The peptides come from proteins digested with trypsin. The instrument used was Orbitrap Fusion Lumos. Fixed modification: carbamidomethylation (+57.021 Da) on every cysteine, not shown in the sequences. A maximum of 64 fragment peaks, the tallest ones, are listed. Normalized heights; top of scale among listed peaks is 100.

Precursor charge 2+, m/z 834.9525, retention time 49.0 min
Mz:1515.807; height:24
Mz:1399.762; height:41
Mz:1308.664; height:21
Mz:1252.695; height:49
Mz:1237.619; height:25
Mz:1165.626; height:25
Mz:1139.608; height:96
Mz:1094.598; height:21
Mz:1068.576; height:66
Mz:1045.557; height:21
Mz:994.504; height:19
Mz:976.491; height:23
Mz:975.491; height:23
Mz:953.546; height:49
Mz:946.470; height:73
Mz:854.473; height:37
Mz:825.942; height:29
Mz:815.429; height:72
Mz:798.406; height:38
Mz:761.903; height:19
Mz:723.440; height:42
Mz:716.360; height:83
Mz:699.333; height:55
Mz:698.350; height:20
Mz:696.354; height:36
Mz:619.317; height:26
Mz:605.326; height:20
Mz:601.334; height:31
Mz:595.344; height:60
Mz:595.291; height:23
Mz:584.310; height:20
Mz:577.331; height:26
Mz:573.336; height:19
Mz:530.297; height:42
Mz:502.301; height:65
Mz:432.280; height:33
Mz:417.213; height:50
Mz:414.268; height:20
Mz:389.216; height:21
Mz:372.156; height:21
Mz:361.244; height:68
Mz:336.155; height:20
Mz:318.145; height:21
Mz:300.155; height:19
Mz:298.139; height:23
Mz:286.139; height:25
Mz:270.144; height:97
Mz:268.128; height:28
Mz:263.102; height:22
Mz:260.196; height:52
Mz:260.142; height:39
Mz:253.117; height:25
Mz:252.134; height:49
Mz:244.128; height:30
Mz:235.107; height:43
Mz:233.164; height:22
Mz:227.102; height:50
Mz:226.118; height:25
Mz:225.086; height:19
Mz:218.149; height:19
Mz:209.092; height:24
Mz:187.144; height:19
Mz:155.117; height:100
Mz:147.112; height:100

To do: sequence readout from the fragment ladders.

The uncharged mass of the precursor at m/z 834.9525 (2+) is 1667.890 Da.

Beginning at water plus a proton (19.018), read the y ions from the C-terminus:
y1 147.112: +128.094 = K
y2 260.196: +113.084 = L/I
y3 361.244: +101.048 = T
y4 432.280: +71.036 = A
y5 595.344: +163.064 = Y
y6 723.440: +128.096 = K
y7 854.473: +131.033 = M
y8 953.546: +99.073 = V
y9 1068.576: +115.030 = D
y10 1139.608: +71.032 = A
y11 1252.695: +113.087 = L/I
y12 1399.762: +147.067 = F
From the last y ion to the whole peptide (MH+): 269.14 = residues left unassigned

b-ion ladder, read starting at the N-terminus, from a single proton (1.007):
b1 155.117: +154.110 = K with the terminal +26.02
b2 270.144: +115.027 = D
b3 417.213: +147.069 = F
b4 530.297: +113.084 = L/I
b5 601.334: +71.037 = A
b6 716.360: +115.026 = D
b7 815.429: +99.069 = V
b8 946.470: +131.041 = M
b10 1237.619: +291.149 = a mass that would fit K + Y
b11 1308.664: +71.045 = A
From: last b ion; to: whole peptide (MH+ - H2O); difference: 342.22 = residues left unassigned

This spectrum was matched to [+26.0157]-KDFLADVMKYATIK, which has a computed mass of 1667.896 Da. The mass differences alone cannot distinguish L from I.

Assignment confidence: probable, 90%
Assigned peaks: y1+ = 147.112 | b1+ = 155.117 | internal YA = 235.107 | b2-H2O+ = 252.134 | b2-NH3+ = 253.117 | internal MK = 260.142 | y2+ = 260.196 | internal DF = 263.102 | b2+ = 270.144 | internal ADV = 286.139 | internal LAD = 300.155 | internal YAT-H2O = 318.145 | internal YAT = 336.155 | y3+ = 361.244 | a3+ = 389.216 | y4-H2O+ = 414.268 | b3+ = 417.213 | y4+ = 432.280 | a4+ = 502.301 | b4+ = 530.297 | a5+ = 573.336 | y5-H2O+ = 577.331 | b5-NH3+ = 584.310 | y5+ = 595.344 | b5+ = 601.334 | b10++ = 619.317 | b12-H2O++ = 696.354 | b6-H2O+ = 698.350 | b6-NH3+ = 699.333 | b6+ = 716.360 | y6+ = 723.440 | b13++ = 761.903 | b7-NH3+ = 798.406 | b7+ = 815.429 | p-H2O++ = 825.942 | y7+ = 854.473 | b8+ = 946.470 | y8+ = 953.546 | y9+ = 1068.576 | y10+ = 1139.608 | b10+ = 1237.619 | y11+ = 1252.695 | b11+ = 1308.664 | y12+ = 1399.762